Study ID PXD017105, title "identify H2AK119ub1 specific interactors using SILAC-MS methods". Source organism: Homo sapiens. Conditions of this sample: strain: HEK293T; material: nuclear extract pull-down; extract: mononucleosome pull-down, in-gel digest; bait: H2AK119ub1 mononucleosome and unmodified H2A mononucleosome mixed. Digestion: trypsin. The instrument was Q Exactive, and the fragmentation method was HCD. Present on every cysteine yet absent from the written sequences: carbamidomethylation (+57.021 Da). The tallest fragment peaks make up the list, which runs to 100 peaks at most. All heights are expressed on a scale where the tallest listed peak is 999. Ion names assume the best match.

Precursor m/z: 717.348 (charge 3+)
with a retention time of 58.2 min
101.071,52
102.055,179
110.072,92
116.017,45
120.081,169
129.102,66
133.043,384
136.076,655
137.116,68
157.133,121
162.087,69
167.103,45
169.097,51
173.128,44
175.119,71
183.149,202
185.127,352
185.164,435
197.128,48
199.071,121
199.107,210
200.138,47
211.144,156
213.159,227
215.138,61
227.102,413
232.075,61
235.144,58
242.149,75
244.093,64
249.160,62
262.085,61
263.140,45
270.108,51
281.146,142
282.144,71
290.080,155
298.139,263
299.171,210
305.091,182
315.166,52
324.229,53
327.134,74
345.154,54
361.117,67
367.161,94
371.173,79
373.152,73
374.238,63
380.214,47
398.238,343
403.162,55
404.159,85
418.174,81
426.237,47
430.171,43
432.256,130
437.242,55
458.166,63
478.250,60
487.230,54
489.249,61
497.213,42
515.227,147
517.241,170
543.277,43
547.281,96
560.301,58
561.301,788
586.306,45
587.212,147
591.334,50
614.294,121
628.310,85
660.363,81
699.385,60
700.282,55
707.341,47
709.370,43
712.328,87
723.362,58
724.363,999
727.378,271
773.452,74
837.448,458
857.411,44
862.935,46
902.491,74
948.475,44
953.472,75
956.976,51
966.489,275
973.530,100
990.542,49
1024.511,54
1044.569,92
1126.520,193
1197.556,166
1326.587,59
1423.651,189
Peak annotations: 102.06 is imm. E | 133.04 is imm. C(cam) | 136.08 is imm. Y | 183.15 is internal PL-CO | 185.13 is y1 | 185.16 is a2 | 199.11 is internal PE-CO | 211.14 is internal PL | 213.16 is b2 | 227.10 is internal PE | 232.08 is internal AC | 235.14 is internal YV-CO | 262.09 is internal CE-CO | 263.14 is internal YV | 282.14 is y2-NH3 | 290.08 is internal CE | 298.14 is internal PEA | 299.17 is y2 | 305.09 is internal SGC | 327.13 is internal YY | 361.12 is internal EAC | 371.17 is internal CPL | 398.24 is y3 | 403.16 is internal CEL | 404.16 is internal VSGC | 458.17 is internal PEAC | 489.25 is a5 | 517.24 is b5 | 561.30 is y4 | 587.21 is internal PEACE | 614.29 is b6 | 699.39 is a7 | 707.34 is y5-NH3 | 709.37 is b7-H2O | 712.33 is y11^2+ | 724.36 is y5 | 727.38 is b7 | 837.45 is y6 | 948.48 is y7-H2O | 953.47 is b9 | 966.49 is y7 | 1024.51 is b10 | 1126.52 is y8 | 1197.56 is y9 | 1326.59 is y10 | 1423.65 is y11
Call: IVSGCPLPEACELYYVNR[+10.0083] (firm)
Formula: C88[13C]6H146N20[15N]4O29S2
Matched intensity: 71%
Cleavages seen: 14 of 17
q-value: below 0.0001
Taxon: Homo sapiens
Observed mass: 2149.022 Da
Residues the ladder does not order: I1-V2, S3-C5